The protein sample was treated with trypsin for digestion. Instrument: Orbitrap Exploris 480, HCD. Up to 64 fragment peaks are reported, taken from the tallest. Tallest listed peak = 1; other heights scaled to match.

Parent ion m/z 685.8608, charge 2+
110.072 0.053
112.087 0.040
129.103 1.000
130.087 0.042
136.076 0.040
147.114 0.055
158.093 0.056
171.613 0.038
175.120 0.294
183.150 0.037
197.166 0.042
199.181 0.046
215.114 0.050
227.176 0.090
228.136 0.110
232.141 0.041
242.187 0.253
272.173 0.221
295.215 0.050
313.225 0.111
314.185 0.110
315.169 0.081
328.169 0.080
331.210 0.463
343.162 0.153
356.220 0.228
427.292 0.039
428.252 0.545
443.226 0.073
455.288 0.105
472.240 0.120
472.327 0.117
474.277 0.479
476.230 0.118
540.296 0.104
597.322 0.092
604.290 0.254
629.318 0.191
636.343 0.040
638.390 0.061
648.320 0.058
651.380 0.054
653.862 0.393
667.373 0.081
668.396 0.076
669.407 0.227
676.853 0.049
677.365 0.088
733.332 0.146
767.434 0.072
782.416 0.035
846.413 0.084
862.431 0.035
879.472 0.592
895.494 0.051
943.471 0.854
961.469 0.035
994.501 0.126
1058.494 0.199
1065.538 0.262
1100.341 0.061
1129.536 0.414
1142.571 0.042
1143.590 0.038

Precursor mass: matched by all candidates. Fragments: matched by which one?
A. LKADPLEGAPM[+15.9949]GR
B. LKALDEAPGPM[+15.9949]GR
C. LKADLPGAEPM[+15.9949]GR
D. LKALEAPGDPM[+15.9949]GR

Answer: A

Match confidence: secure, 99%
Peak assignments:
mz,ion
943.471,y9
879.472,y9-CH4SO
428.252,b4
1129.536,y11
653.862,p-CH4SO^2
175.120,y1
1065.538,y11-CH4SO
604.290,y6
242.187,b2
1058.494,y10
629.318,y12^2
733.332,y7
994.501,y10-CH4SO
472.240,y9^2
476.230,y4
313.225,b3
597.322,y12-CH4SO^2
846.413,y8
315.169,internal KAD
767.434,b7
638.390,b6
158.093,y1-NH3
895.494,b9
215.114,y2-NH3
295.215,b3-H2O
676.853,p-H2O^2
232.141,y2
112.087,immonium R-NH3
782.416,y8-CH4SO